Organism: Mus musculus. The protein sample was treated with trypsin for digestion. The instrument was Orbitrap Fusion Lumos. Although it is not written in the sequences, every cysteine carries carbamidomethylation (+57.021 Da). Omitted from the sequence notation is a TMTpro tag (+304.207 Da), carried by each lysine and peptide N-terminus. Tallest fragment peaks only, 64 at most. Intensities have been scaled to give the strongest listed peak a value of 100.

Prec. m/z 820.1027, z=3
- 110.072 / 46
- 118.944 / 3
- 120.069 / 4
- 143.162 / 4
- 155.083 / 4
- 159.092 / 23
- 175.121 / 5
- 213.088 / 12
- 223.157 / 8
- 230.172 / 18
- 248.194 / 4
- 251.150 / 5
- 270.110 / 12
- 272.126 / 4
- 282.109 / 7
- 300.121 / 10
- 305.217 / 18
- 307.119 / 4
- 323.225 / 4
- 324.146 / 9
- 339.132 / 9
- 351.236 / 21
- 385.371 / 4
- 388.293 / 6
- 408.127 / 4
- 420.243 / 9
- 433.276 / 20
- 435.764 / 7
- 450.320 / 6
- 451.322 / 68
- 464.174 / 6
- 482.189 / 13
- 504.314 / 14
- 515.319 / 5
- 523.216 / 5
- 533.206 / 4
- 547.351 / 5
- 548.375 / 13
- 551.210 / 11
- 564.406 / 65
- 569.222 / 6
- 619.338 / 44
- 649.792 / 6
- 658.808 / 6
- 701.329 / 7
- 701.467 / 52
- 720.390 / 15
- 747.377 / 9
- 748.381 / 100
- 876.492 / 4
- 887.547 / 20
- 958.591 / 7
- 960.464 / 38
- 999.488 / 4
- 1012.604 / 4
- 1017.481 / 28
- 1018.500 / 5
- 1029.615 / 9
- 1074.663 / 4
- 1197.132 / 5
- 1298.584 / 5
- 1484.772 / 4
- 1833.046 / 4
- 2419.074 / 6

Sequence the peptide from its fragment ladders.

Given a precursor m/z of 820.1027 and a charge of 3+, the neutral mass equals 2457.286 Da.

Here is the y series, read from the C-terminus and starting from water plus a proton (19.018):
y1 451.322: +432.304 = K(+304.21)
y2 564.406: +113.084 = L/I
y3 701.467: +137.061 = H
y4 887.547: +186.080 = W
y5 958.591: +71.044 = A
y6 1029.615: +71.024 = A
End of the y ladder to MH+: 1428.68 = a gap (residues unknown)

Reading from the N-terminal end, the b series starts at a proton (1.007):
b1 433.276: +432.269 = Q with the terminal +304.21
b2 504.314: +71.038 = A
b3 619.338: +115.024 = D
b4 748.381: +129.043 = E
b6 960.464: +212.083 = a gap (could be D + P, in either order)
b7 1017.481: +57.017 = G

Given the precursor mass, the b ion at 1017.481 and the y ion at 1029.615 break bonds that are 412.20 apart: a gap (residues unknown)

Partial sequence: QADE{212.083}G{412.20}AAWHLK. Each L may be isoleucine.

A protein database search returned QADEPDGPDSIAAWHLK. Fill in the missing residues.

212.083 = PD (calculated 212.080)
412.20 = PDSI (calculated 412.196)
Whole peptide: calculated 2457.279 Da, measured 2457.286.

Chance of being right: 0.99
Annotation: 748.38 is b4, 451.32 is y1, 564.41 is y2, 701.47 is y3, 110.07 is immonium H, 619.34 is b3, 960.46 is b6, 1017.48 is b7, 159.09 is immonium W, 351.24 is y3++, 433.28 is b1, 887.55 is y4, 305.22 is cleaved tag, 720.39 is a4, 504.31 is b2, 482.19 is int(PDGPD), 213.09 is int(PD), 270.11 is int(PDG), 300.12 is int(PDS), 1029.62 is y6, 324.15 is int(WH), 223.16 is int(HL-CO), 958.59 is y5, 282.11 is int(PDS-H2O), 435.76 is y4-NH3++, 569.22 is int(PDGPDS), 251.15 is int(HL), 1298.58 is b10-H2O, 515.32 is y6++, 1012.60 is y6-NH3, 999.49 is b7-H2O, 155.08 is int(GP)